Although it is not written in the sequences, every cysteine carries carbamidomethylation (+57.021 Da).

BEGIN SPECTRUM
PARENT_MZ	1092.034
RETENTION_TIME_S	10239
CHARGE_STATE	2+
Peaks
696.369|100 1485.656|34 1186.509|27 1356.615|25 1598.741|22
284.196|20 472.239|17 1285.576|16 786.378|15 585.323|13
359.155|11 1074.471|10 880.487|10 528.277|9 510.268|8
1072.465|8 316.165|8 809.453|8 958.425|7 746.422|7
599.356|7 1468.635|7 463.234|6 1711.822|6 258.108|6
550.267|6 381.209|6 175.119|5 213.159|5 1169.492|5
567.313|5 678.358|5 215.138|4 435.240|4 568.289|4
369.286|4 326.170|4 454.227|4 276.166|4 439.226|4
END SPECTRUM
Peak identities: 175.119 -> y1; 276.166 -> y2; 439.226 -> y3; 510.268 -> y4; 786.378 -> y6; 958.425 -> y8; 1072.465 -> y9; 1186.509 -> y10; 1285.576 -> y11; 1356.615 -> y12; 1485.656 -> y13; 1598.741 -> y14; 1711.822 -> y15; 215.138 -> b2; 472.239 -> b4; 585.323 -> b5; 1169.492 -> y10-NH3; 1468.635 -> y13-NH3; 326.170 -> b3-H2O; 454.227 -> b4-H2O; 567.313 -> b5-H2O; 258.108 -> EQ internal; 359.155 -> TEQ internal
Interpretation: ITEQLIEAVNNGDFEAYTR
Reliability: 99%
Modifications: none
Share of listed intensity explained: 54%
Cleavages seen: 14 of 18
Neutral mass: 2182.053 Da
Order not shown by the fragments: I1-T2, E3-Q4, G12-D13, F14-E15

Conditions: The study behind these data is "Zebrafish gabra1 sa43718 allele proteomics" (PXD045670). This sample is of Danio rerio origin. Experimental condition: material: whole brain homogenate. The proteins were cleaved with trypsin. Data were collected on Q Exactive.